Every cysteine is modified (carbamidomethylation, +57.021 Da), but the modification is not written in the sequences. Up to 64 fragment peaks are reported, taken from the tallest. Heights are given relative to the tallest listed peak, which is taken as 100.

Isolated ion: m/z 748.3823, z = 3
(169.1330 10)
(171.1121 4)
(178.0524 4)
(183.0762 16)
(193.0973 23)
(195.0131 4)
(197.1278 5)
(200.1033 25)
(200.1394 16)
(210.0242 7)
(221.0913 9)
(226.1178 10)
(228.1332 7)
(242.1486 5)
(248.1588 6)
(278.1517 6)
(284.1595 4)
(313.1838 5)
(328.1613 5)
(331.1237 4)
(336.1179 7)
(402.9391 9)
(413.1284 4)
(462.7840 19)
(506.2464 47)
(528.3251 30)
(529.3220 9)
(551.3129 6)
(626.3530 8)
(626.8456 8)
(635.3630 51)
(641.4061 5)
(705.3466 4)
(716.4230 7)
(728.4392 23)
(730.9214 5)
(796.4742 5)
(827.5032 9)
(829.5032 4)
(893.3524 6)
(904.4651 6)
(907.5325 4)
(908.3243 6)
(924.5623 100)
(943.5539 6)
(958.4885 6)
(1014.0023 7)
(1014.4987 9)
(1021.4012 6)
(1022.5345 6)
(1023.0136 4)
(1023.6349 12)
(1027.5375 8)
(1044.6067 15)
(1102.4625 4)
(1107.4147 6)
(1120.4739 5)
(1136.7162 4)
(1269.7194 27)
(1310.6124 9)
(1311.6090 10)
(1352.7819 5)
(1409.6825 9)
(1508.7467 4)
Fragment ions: 183.08 [b2-NH3]; 200.10 [b2]; 284.16 [internal PVS]; 328.16 [b3]; 462.78 [y8++]; 528.33 [y4]; 641.41 [y5]; 728.44 [y6]; 827.50 [y7]; 907.53 [y8-NH3]; 924.56 [y8]; 958.49 [y17++]; 1014.00 [y18-NH3++]; 1014.50 [y18-NH3++ 13C]; 1022.53 [y18++]; 1023.63 [y9]; 1107.41 [b10]; 1136.72 [y10]; 1352.78 [y12]
Top candidate: AQQN[+0.9840]GEFDSEIVPVSIPQRK
Confidence in the match: highly likely, 90%
Mods: deamidation on N4
Monoisotopic mass: 2242.1230 Da
Mass error: +0.9 ppm
Intensity explained: 41%
Bond coverage: 10 of 19
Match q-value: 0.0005
Measured neutral mass: 2242.125 Da

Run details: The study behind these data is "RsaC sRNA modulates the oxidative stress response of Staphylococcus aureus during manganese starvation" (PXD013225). The sample was sourced from Staphylococcus aureus. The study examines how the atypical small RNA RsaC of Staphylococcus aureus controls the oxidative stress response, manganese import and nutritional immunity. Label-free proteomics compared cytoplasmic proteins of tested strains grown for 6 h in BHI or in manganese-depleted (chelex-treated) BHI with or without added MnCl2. Cytoplasmic protein extracts from cells grown 6 h, trypsin digestion, label-free spectral count nanoLC-MS/MS (TripleTOF 5600 or Q Exactive), in triplicate. Sample details: material: cytoplasmic proteins; method: label-free nanoLC-MS/MS. Protease used: trypsin.